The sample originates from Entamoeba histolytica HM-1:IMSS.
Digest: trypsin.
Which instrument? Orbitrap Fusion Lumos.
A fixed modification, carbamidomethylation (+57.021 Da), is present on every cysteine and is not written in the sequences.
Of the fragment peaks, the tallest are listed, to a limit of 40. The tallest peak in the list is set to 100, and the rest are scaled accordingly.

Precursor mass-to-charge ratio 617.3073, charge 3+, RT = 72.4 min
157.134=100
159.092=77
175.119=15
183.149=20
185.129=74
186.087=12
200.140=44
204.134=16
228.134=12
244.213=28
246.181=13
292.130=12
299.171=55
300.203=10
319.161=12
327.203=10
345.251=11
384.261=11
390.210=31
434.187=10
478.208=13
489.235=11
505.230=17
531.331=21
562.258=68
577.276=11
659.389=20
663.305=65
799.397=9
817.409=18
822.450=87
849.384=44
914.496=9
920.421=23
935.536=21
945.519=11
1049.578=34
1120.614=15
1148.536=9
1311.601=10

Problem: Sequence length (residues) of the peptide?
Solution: 17 residues long.

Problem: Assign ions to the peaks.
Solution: y1 175.12 | y3 390.21 | y5 562.26 | y6 663.31 | y7 849.38 | y8 920.42 | y10 1148.54 | y11 1311.60 | b2 185.13 | b8 817.41 | b8-H2O 799.40 | a2 157.13 | int PIYD 489.24 | W immonium 159.09

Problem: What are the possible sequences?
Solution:
* ALSGPIYDIAWTGDSQR (prob. 0.99)
Probably co-isolated: LANIYQWVVK (2+), giving y2 246.18 | b3 299.17 | y3 345.25 | y4 531.33 | y5 659.39 | y6 822.45 | y7 935.54 | y8 1049.58 | y9 1120.61